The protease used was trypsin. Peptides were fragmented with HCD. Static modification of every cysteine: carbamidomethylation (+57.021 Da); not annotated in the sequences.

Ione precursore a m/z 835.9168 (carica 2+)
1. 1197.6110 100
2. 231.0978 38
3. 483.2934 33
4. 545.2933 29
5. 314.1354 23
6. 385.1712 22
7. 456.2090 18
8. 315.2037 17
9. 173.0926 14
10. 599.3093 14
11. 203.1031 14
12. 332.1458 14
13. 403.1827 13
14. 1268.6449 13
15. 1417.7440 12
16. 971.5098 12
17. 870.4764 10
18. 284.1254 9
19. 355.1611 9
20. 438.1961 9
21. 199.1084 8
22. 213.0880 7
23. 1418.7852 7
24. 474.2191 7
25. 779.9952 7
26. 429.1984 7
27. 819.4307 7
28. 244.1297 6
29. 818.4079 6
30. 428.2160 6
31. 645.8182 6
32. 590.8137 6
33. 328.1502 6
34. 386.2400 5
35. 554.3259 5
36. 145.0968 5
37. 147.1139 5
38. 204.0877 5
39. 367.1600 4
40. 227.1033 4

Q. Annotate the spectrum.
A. 147.1139: y(1) +K, 315.2037: y(3) +PA, 386.2400: y(4) +A, 483.2934: y(5) +P, 554.3259: y(6) +A, 870.4764: y(9) +TQS, 971.5098: y(10) +T, 1197.6110: y(12) +PE, 599.3093: y(12) 2+, 1268.6449: y(13) +A, 231.0978: b(2) +TE, 332.1458: b(3) +T, 403.1827: b(4) +A, 474.2191: b(5) +A, 213.0880: b(2)-H2O, 314.1354: b(3)-H2O, 385.1712: b(4)-H2O, 456.2090: b(5)-H2O, 203.1031: a(2), 145.0968: internal-TA-CO, 173.0926: internal-TA, 199.1084: internal-PE-CO, 227.1033: internal-PE, 244.1297: internal-TAA, 328.1502: internal-PET, 429.1984: internal-PETT

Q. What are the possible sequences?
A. TETAAPETTQSAPAPAK (prob. 99%)

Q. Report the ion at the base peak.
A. mz=1197.6110; ion=y(12); description=the last 12 residues (PETTQSAPAPAK), charge 1+

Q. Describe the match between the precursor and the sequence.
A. With a calculated m/z of 835.9152, the error comes to +1.9 ppm.